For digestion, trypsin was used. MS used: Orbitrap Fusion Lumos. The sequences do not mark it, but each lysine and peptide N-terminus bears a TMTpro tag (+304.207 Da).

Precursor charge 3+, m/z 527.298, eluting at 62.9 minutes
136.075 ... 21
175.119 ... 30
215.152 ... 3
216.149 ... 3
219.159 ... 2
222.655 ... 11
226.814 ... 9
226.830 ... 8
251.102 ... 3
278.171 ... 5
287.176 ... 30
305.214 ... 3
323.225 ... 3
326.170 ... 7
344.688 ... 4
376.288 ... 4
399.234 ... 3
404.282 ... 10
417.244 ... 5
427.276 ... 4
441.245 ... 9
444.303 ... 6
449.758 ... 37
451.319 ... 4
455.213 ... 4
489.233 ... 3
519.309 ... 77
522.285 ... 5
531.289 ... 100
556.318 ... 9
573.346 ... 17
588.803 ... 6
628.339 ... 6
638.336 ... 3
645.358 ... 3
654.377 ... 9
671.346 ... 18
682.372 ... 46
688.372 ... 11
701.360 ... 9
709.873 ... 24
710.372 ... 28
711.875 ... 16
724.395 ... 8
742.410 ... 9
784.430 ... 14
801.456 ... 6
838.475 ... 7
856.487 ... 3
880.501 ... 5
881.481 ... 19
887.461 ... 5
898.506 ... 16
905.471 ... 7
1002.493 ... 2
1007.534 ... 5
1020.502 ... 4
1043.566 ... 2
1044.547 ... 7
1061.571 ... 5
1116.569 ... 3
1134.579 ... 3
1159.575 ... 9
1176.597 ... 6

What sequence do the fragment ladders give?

Taking the precursor at m/z 527.298 with its charge of 3+, we get a neutral mass of 1578.872 Da.

Reading from the C-terminal end, the y series starts at water plus a proton (19.018):
y1 175.119: +156.101 = R
y3 444.303: +269.184 = a gap consistent with L/I + R
y4 573.346: +129.043 = E
y5 688.372: +115.026 = D
y6 801.456: +113.084 = L/I
y7 898.506: +97.050 = P
y8 1061.571: +163.065 = Y
y9 1176.597: +115.026 = D
Last y ion to whole peptide (MH+): 403.28 = V with the terminal +304.21

b ladder, starting at 1.007 for a proton, read from the N-terminus:
b1 404.282: +403.275 = V with the terminal +304.21
b2 519.309: +115.027 = D
b3 682.372: +163.063 = Y
b(n) 1007.534: +325.162 = a gap (residues unknown)

Putting the steps together: VDYPLDE[269.184]R. This is not a full sequence. I and L are not distinguished.

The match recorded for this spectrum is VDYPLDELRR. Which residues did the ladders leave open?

269.184 Da is LR, whose residues add up to 269.185.
Whole peptide: calculated 1578.869 Da, measured 1578.872.

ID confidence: near certain, 99%
Peak identities: {"y(1)": 175.119, "y(3)": 444.303, "y(3)²⁺": 222.655, "y(4)": 573.346, "y(4)²⁺": 287.176, "y(5)": 688.372, "y(5)²⁺": 344.688, "y(6)": 801.456, "y(7)": 898.506, "y(7)²⁺": 449.758, "y(8)": 1061.571, "y(8)²⁺": 531.289, "y(9)": 1176.597, "y(9)²⁺": 588.803, "b(1)": 404.282, "b(2)": 519.309, "b(3)": 682.372, "b(6)": 1007.534, "y(3)-NH3": 427.276, "y(4)-NH3": 556.318, "y(4)-H2O²⁺": 278.171, "y(5)-NH3": 671.346, "y(6)-NH3": 784.430, "y(7)-H2O": 880.501, "y(7)-NH3": 881.481, "y(7)-NH3²⁺": 441.245, "y(8)-H2O": 1043.566, "y(8)-NH3": 1044.547, "y(8)-H2O²⁺": 522.285, "y(9)-NH3": 1159.575, "a(1)": 376.288, "a(3)": 654.377, "PLD internal": 326.170, "ELR internal": 399.234, "PLDE internal": 455.213, "DYPL internal": 489.233, "PLDELR internal": 724.395, "Imm-Y": 136.075, "whole tag": 305.214}